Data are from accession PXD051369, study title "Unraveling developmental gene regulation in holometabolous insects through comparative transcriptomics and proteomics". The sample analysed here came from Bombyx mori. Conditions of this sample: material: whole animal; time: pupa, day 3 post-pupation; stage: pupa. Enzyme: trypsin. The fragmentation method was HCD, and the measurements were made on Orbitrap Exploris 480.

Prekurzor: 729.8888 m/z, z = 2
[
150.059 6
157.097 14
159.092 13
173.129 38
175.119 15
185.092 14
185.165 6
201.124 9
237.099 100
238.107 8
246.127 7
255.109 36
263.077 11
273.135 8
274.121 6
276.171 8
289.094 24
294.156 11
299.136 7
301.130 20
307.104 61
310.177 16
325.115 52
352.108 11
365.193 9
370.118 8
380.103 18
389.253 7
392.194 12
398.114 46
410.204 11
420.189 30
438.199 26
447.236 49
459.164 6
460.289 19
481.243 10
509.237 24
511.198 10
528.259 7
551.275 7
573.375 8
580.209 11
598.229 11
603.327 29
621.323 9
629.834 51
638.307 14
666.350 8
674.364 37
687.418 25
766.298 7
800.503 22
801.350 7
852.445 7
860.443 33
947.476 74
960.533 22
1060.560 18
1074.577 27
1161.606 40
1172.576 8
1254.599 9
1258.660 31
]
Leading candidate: SLPSNC[Carbamidomethyl]LNIALTR [0.99]
Modified residues: carbamidomethylation on C6; Calculated mass: 1457.7660 Da; Intensity explained: 27%; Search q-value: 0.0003; Precursor neutral mass: 1457.763 Da; Order not fixed by the main ion series: S1-L2
Peaks accounted for: a(2) (173.129); y(1) (175.119); b(2) (201.124); y(2) (276.171); int(PSN) (299.136); y(3) (389.253); int(PSNC[Carbamidomethyl]) (459.164); y(4) (460.289); b(5)-H2O (481.243); y(5) (573.375); y(11)-NH3++ (621.323); y(11)++ (629.834); y(6) (687.418); y(7) (800.503); y(8) (960.533); y(9) (1074.577); y(10) (1161.606); y(11) (1258.660)